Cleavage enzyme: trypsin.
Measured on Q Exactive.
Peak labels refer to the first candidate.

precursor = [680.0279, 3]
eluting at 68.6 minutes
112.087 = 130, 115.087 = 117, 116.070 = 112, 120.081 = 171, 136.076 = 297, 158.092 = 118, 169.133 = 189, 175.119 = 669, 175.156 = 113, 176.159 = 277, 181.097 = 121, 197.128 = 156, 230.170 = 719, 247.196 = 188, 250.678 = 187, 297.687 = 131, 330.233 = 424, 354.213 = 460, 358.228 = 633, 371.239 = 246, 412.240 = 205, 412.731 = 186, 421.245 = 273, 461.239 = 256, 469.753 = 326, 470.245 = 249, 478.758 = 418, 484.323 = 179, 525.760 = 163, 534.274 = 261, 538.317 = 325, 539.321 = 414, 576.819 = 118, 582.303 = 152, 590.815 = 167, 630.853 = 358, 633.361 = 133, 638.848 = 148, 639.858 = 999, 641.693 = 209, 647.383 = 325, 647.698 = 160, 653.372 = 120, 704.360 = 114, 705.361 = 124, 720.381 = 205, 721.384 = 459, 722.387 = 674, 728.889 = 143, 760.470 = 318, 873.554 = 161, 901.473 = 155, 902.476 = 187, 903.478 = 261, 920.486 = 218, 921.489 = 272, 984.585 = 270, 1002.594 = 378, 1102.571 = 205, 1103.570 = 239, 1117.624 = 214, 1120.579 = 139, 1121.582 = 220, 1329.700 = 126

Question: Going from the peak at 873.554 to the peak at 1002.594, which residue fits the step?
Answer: The spacing of 129.040 matches glutamate (E), whose residue mass is 129.043.

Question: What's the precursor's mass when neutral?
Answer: 2037.062 Da, found by subtracting 1.00728 from the m/z and multiplying the difference by 3.

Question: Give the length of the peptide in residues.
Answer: 14 amino acid residues.

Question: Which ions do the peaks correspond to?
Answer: 230.170 whole tag; 175.119 y(1); 354.213 y(3)-NH3; 1002.594 y(8); 469.753 b(6)-H3PO4^2; 647.383 y(5); 760.470 y(6); 136.076 immonium Y; 984.585 y(8)-H2O; 534.274 b(7)-H3PO4^2; 371.239 y(3); 1117.624 y(9); 412.240 b(5)-H3PO4^2; 484.323 y(4); 590.815 b(8)-H3PO4^2; 873.554 y(7); 728.889 b(10)-H3PO4^2; 112.087 immonium R-NH3; 1329.700 y(11); 158.092 y(1)-NH3

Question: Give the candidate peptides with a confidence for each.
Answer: (+229.16)-RRS(+79.97)PDDELLYLPVR
Reliability: very strong
Other possibilities: nothing close

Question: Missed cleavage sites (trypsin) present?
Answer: 2; cleavage was missed after R1 and R2.

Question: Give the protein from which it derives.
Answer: Tumor protein 63 (TP63, Q9H3D4), residues 393 to 406.

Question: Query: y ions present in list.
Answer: y1, y3, y4, y5, y6, y7, y8, y9 and y11.

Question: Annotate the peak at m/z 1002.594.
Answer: m/z 1002.594 corresponds to y(8), i.e. the last 8 residues (ELLYLPVR), charge 1+.